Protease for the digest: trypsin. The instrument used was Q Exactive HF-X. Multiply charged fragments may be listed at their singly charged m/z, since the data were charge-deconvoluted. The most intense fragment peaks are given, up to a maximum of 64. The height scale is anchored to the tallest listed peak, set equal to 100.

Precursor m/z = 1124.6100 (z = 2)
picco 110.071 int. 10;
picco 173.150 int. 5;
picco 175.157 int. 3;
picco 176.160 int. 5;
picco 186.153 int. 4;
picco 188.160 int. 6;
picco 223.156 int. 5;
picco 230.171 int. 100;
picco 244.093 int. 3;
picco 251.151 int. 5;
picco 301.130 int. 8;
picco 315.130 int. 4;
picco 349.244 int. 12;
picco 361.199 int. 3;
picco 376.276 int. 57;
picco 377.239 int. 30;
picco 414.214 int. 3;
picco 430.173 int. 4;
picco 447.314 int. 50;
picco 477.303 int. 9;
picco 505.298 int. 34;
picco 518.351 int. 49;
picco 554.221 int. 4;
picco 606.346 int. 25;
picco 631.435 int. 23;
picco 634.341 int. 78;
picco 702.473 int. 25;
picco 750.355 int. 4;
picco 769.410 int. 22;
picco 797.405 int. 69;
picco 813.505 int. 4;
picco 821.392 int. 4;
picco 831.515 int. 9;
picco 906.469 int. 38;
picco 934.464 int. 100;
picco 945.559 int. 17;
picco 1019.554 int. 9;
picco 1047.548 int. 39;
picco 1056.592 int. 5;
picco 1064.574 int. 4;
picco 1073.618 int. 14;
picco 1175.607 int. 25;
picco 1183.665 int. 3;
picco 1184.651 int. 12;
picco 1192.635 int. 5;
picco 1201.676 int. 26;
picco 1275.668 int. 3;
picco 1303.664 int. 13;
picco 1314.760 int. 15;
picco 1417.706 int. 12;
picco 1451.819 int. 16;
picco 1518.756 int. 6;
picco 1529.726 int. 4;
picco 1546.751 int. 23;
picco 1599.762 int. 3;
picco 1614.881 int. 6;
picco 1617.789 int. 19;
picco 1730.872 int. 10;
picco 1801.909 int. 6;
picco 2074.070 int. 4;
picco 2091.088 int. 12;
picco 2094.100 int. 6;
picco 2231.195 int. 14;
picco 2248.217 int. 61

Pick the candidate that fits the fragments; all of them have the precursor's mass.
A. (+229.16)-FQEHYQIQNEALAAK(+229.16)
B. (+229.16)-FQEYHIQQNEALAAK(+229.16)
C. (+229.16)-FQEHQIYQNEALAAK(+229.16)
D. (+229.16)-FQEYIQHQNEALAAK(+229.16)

Answer: B

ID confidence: 0.99
Fragment assignments: y1 (376.276); y2 (447.314); y3 (518.351); y4 (631.435); y5 (702.473); y6 (831.515); y7 (945.559); y8 (1073.618); y9 (1201.676); y10 (1314.760); y11 (1451.819); y12 (1614.881); b1 (377.239); b2 (505.298); b3 (634.341); b4 (797.405); b5 (934.464); b6 (1047.548); b7 (1175.607); b8 (1303.664); b9 (1417.706); b10 (1546.751); b11 (1617.789); b12 (1730.872); b13 (1801.909); y6-H2O (813.505); y8-NH3 (1056.592); y9-H2O (1183.665); y9-NH3 (1184.651); b10-NH3 (1529.726); a1 (349.244); a2 (477.303); a3 (606.346); a4 (769.410); a5 (906.469); a6 (1019.554); a8 (1275.668); a10 (1518.756); p (2248.217); int(HI-CO) (223.156); int(NE) (244.093); int(HI) (251.151); int(YH) (301.130); int(NEA) (315.130); int(YHI) (414.214); int(EYH) (430.173); imm H (110.071); intact tag (230.171)